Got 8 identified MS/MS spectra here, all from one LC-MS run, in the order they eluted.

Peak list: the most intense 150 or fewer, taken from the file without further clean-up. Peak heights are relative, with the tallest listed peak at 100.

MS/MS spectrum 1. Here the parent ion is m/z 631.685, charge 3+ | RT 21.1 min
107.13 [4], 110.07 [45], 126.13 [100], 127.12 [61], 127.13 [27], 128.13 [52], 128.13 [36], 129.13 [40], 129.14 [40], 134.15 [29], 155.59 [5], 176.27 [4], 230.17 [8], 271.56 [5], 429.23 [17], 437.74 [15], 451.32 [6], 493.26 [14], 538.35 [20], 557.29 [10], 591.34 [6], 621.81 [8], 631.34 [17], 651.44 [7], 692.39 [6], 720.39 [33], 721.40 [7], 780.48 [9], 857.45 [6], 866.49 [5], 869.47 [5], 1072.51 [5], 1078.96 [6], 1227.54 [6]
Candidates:
1) [TMTpro]-ERQTM[Oxidation]FELSK[TMTpro] | very likely
Protein match: Histone acetyltransferase KAT2A (Kat2a, Q9JHD2)
Residues: 245-254
What each peak is: 126.13 reporter ion, 127.12 reporter ion, 127.13 reporter ion, 128.13 reporter ion, 128.13 reporter ion, 129.13 reporter ion, 129.14 reporter ion, 134.15 reporter ion, 451.32 y1, 538.35 y2, 557.29 b6++, 621.81 b7++, 651.44 y3, 780.48 y4

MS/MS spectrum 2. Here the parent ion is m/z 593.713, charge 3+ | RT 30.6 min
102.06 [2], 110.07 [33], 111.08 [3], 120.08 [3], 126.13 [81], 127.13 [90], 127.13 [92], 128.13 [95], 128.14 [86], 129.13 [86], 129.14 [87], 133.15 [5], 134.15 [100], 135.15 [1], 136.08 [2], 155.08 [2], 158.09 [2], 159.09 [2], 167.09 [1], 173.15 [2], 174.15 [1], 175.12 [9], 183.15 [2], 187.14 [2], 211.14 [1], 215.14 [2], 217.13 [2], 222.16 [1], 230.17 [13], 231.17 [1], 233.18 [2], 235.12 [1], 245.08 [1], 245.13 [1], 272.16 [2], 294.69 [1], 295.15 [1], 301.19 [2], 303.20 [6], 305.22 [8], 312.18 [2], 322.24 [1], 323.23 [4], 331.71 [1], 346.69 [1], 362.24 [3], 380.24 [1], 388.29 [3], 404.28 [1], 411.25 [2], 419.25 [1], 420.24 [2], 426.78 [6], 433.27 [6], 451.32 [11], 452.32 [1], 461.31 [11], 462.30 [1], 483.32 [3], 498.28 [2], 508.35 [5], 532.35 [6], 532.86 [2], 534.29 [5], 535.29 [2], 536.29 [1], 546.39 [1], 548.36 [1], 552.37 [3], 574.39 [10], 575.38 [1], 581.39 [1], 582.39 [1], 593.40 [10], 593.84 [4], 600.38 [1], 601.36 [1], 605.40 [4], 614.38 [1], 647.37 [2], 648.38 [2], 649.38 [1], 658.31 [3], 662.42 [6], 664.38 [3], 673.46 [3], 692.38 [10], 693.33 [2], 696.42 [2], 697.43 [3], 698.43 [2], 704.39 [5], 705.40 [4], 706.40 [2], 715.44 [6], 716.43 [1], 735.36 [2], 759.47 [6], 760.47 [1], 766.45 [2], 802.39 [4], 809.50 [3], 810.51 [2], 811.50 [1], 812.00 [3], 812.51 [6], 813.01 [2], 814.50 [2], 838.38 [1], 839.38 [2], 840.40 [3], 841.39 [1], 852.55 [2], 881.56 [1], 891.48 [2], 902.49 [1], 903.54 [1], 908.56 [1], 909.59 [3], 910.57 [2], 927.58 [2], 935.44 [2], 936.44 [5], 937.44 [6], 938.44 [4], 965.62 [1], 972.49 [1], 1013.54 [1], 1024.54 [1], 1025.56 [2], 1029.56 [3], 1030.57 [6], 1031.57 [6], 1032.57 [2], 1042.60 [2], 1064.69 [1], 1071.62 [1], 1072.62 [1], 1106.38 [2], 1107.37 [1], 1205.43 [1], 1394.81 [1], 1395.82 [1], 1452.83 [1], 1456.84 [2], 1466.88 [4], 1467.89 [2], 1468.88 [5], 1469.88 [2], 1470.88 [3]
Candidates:
1) [TMTpro]-K[TMTpro]DLVYTK[TMTpro] | very likely
Protein match: Sprouty-related, EVH1 domain-containing protein 2 (Spred2, Q924S7)
Residues: 77-83
What each peak is: 126.13 reporter ion, 127.13 reporter ion, 127.13 reporter ion, 128.13 reporter ion, 128.14 reporter ion, 129.13 reporter ion, 129.14 reporter ion, 133.15 reporter ion, 134.15 reporter ion, 135.15 reporter ion, 136.08 Y immonium, 305.22 whole tag, 426.78 b2++, 451.32 y1, 483.32 b3++, 532.86 b4++, 552.37 y2, 614.38 b5++, 697.43 y3-H2O, 698.43 y3-H2O iso1, 715.44 y3, 814.50 y4, 852.55 b2, 909.59 y5-H2O, 910.57 y5-NH3, 927.58 y5, 1064.69 b4

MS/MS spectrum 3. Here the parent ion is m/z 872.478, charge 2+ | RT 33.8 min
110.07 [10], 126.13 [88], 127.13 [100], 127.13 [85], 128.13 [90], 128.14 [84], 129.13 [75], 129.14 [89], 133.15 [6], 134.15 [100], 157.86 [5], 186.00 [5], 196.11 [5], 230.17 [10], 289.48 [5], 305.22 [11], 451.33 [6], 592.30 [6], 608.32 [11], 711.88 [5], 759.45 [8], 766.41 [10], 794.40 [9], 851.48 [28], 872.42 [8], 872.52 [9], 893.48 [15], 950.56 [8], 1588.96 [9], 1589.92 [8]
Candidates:
1) [TMTpro]-ESSWVPSSEK[TMTpro] | very likely
Protein match: Protein phosphatase 1 regulatory subunit 3F (Ppp1r3f, Q9JIG4)
Residues: 683-692
What each peak is: 126.13 reporter ion, 127.13 reporter ion, 127.13 reporter ion, 128.13 reporter ion, 128.14 reporter ion, 129.13 reporter ion, 129.14 reporter ion, 133.15 reporter ion, 134.15 reporter ion, 305.22 whole tag, 451.33 y1, 608.32 b3, 766.41 a4, 794.40 b4, 851.48 y5, 893.48 b5, 950.56 y6

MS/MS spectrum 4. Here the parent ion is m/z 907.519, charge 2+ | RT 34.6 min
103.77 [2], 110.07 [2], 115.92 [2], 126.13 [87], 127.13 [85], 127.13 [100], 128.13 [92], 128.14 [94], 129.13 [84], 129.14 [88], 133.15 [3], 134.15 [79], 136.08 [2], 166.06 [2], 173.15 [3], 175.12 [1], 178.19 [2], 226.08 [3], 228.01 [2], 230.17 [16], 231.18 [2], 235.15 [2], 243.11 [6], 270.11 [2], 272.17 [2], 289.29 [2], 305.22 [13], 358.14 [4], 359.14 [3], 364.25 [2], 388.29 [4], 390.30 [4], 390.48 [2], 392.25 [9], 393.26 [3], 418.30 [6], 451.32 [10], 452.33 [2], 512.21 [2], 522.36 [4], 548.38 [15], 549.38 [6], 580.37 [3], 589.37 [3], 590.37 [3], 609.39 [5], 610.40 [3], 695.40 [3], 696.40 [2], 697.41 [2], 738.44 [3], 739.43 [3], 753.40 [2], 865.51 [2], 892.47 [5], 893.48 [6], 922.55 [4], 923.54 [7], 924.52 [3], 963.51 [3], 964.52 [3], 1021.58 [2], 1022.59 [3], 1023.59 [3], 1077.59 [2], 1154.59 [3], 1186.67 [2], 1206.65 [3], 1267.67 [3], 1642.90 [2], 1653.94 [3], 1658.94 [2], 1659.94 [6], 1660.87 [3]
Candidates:
1) [TMTpro]-LGNSTDALESAK[TMTpro] | near certain
What each peak is: 126.13 reporter ion, 127.13 reporter ion, 127.13 reporter ion, 128.13 reporter ion, 128.14 reporter ion, 129.13 reporter ion, 129.14 reporter ion, 133.15 reporter ion, 134.15 reporter ion, 305.22 whole tag, 390.30 a1, 418.30 b1, 451.32 y1, 452.33 y1 iso1, 522.36 y2, 589.37 b3, 609.39 y3, 610.40 y3 iso1, 738.44 y4, 892.47 b6, 922.55 y6, 963.51 b7, 964.52 b7 iso1

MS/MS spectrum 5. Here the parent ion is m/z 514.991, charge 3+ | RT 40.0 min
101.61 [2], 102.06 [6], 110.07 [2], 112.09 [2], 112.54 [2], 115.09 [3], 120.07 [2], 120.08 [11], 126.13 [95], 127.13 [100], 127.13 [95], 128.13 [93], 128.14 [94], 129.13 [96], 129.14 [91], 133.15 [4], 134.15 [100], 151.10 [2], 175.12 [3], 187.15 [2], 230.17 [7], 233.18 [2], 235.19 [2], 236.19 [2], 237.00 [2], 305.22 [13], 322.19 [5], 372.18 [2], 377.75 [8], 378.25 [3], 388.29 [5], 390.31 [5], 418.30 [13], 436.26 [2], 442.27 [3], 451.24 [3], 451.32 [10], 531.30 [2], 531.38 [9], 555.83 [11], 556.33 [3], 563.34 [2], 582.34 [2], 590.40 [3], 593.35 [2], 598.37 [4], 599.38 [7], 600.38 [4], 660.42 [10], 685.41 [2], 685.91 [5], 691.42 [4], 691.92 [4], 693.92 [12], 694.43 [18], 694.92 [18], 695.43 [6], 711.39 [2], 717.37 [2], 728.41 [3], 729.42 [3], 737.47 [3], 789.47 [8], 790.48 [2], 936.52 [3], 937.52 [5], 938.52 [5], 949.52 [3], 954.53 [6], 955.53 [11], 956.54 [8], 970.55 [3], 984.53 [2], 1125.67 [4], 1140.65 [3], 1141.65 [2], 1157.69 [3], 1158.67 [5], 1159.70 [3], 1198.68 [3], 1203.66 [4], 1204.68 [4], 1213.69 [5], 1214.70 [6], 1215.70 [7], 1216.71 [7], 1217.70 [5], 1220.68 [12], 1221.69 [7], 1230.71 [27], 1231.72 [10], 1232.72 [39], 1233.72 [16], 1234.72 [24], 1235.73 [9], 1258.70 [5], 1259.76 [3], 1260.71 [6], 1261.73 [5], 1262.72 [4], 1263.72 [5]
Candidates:
1) [TMTpro]-ILEEFRK[TMTpro] | near certain
Protein match: N-alpha-acetyltransferase 15, NatA auxiliary subunit (Naa15, Q80UM3)
Residues: 170-176
What each peak is: 102.06 E immonium, 112.09 R-NH3 immonium, 120.08 F immonium, 126.13 reporter ion, 127.13 reporter ion, 127.13 reporter ion, 128.13 reporter ion, 128.14 reporter ion, 129.13 reporter ion, 129.14 reporter ion, 133.15 reporter ion, 134.15 reporter ion, 305.22 whole tag, 372.18 LEE internal, 377.75 y3++, 378.25 y3++ iso1, 390.31 a1, 418.30 b1, 442.27 y4++, 451.32 y1, 531.38 b2, 563.34 y6++, 590.40 y2-NH3, 660.42 b3, 737.47 y3-NH3, 789.47 b4, 790.48 b4 iso1, 936.52 b5, 1125.67 y6

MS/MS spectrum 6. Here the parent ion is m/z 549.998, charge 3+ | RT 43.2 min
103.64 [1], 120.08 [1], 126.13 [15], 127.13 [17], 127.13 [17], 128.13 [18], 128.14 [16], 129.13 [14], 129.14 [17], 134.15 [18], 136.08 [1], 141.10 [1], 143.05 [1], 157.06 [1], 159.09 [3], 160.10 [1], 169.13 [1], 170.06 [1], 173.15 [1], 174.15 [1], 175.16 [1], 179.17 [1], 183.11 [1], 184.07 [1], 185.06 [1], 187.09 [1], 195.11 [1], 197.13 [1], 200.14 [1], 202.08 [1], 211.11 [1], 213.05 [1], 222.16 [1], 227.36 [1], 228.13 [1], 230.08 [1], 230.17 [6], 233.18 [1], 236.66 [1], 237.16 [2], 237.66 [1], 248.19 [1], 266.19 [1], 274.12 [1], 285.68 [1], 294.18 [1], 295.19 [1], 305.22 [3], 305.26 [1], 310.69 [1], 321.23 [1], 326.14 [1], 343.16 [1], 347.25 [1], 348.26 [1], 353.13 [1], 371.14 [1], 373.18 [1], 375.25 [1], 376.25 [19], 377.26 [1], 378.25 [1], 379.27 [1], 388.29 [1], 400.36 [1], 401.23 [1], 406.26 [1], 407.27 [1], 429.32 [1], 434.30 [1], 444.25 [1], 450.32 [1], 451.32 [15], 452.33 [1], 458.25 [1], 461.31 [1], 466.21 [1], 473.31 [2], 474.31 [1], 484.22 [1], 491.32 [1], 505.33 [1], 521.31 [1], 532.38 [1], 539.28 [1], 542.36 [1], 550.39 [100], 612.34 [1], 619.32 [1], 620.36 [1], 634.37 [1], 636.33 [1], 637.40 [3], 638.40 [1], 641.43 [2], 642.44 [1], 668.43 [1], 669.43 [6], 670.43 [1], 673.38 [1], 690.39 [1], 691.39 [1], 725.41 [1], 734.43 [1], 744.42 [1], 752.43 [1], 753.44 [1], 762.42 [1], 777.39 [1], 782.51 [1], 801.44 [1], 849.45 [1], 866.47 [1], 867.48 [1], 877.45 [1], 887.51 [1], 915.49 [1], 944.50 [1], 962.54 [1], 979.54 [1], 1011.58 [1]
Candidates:
1) [TMTpro]-APPVLNDWK[TMTpro] | near certain
Protein match: DmX-like protein 2 (Dmxl2, Q8BPN8)
Residues: 153-161
What each peak is: 126.13 reporter ion, 127.13 reporter ion, 127.13 reporter ion, 128.13 reporter ion, 128.14 reporter ion, 129.13 reporter ion, 129.14 reporter ion, 134.15 reporter ion, 159.09 W immonium, 160.10 W immonium iso1, 169.13 PV-CO internal, 195.11 PP internal, 197.13 PV internal, 200.14 LN-CO internal, 202.08 ND-CO internal, 228.13 LN internal, 230.08 ND internal, 294.18 PPV internal, 295.19 PPV internal iso1, 305.22 whole tag, 310.69 y2-NH3++, 343.16 LND internal, 348.26 a1, 376.25 b1, 377.26 b1 iso1, 407.27 PPVL internal, 434.30 y1-NH3, 451.32 y1, 452.33 y1 iso1, 473.31 b2, 474.31 b2 iso1, 521.31 PPVLN internal, 539.28 PVLND internal, 542.36 a3, 637.40 y2, 638.40 y2 iso1, 641.43 a4, 669.43 b4, 670.43 b4 iso1, 752.43 y3, 782.51 b5, 849.45 y4-NH3, 866.47 y4, 867.48 y4 iso1, 962.54 y5-NH3, 1011.58 b7

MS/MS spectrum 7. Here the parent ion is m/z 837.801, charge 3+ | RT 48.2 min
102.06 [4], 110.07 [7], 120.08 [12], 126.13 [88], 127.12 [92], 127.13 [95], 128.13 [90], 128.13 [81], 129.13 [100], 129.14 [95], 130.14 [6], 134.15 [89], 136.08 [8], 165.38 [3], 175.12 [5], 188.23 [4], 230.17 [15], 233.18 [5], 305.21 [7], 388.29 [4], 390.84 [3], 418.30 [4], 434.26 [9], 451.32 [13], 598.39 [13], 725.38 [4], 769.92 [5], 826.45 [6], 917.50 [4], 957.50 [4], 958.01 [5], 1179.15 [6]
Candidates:
1) [TMTpro]-EGLK[TMTpro]DEEELFDFK[TMTpro] | very likely
Protein match: PHD finger protein 20-like protein 1 (Phf20l1, Q8CCJ9)
Residues: 76-88
What each peak is: 102.06 E immonium, 120.08 F immonium, 126.13 reporter ion, 127.12 reporter ion, 127.13 reporter ion, 128.13 reporter ion, 128.13 reporter ion, 129.13 reporter ion, 129.14 reporter ion, 130.14 reporter ion, 134.15 reporter ion, 305.21 whole tag, 434.26 b1, 451.32 y1, 598.39 y2, 769.92 b8++, 826.45 b9++, 957.50 b11++, 958.01 b11++ iso1

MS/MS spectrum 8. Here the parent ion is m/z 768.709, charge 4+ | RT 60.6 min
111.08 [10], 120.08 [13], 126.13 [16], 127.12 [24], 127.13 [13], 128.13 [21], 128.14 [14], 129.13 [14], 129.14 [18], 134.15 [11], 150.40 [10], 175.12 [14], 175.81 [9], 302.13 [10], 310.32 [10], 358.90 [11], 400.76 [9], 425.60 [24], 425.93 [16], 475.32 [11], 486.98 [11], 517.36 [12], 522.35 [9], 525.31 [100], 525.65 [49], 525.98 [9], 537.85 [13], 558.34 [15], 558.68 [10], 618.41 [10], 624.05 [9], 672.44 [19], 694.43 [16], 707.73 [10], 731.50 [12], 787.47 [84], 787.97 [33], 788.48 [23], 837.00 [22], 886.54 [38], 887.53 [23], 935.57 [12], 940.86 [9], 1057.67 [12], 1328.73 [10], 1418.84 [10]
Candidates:
1) [TMTpro]-TK[TMTpro]VHAELADVLTEAVVDSILAIR | very likely
Protein match: T-complex protein 1 subunit zeta (Cct6a, P80317)
Residues: 158-180
What each peak is: 126.13 reporter ion, 127.12 reporter ion, 127.13 reporter ion, 128.13 reporter ion, 128.14 reporter ion, 129.13 reporter ion, 129.14 reporter ion, 134.15 reporter ion, 175.12 y1, 302.13 TEA internal, 358.90 b4+++, 425.60 b6+++, 486.98 b8+++, 525.31 b9+++, 525.65 b9+++ iso1, 525.98 b9+++ iso2, 537.85 b4++, 558.34 b10+++, 672.44 y6, 694.43 b7++, 787.47 y7, 788.48 y7 iso1, 837.00 b10++, 886.54 y8, 1057.67 b4-NH3

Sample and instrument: Taxonomy: Mus musculus. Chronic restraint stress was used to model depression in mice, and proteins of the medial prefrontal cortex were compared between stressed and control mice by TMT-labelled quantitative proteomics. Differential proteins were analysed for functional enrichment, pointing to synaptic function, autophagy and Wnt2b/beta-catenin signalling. The enzyme used for digestion was trypsin. Note that the instrument was Orbitrap Fusion Lumos.